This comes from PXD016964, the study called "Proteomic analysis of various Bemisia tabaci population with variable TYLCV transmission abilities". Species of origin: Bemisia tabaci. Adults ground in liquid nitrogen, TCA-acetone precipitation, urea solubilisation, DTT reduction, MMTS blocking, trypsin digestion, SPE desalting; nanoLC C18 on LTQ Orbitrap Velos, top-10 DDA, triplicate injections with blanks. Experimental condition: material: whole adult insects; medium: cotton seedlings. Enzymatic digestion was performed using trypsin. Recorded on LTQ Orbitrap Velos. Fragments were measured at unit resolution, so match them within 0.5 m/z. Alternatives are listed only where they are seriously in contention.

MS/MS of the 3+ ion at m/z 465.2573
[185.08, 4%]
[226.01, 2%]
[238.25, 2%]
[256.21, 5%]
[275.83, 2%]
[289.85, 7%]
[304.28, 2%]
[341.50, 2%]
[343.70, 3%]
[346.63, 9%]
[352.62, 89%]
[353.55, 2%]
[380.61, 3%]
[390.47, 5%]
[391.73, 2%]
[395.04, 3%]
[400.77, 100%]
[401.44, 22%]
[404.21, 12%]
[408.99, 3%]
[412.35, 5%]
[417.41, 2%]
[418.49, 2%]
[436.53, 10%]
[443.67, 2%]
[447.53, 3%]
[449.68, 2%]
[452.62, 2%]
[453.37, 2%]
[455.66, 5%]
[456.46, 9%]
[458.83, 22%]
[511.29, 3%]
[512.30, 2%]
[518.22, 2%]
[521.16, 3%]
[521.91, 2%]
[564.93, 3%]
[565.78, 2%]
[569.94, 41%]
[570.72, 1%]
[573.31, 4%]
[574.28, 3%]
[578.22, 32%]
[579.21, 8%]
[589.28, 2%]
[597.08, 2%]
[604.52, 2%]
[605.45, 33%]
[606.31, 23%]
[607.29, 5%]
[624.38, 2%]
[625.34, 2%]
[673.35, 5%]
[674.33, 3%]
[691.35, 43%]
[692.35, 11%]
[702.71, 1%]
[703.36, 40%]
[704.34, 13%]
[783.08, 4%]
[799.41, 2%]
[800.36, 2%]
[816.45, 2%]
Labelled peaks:
- 606.31: y6+
- 703.36: y7+
- 352.62: y7++
- 816.45: y8+
- 569.94: y11++
- 605.45: y12++
- 404.21: y12+++
- 436.53: y13+++
- 185.08: b2+
- 256.21: b3+
- 578.22: b6+
- 691.35: b7+
- 346.63: b7++
- 673.35: b7-H2O+
- 511.29: b11-H2O++
- 579.21: b6+ iso1
- 607.29: y6+ iso1
- 692.35: b7+ iso1
- 704.34: y7+ iso1
Top hit: SPAPPQLPPGPHAK
Assignment confidence: 99%
Mods: none
Chemical formula: C64H100N18O17
Intensity explained: 60%
Backbone bonds with an ion: 6 of 13
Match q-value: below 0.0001
Species: Bemisia tabaci
Precursor neutral mass: 1392.750 Da
Order not shown by the fragments: P4-Q6, P9-K14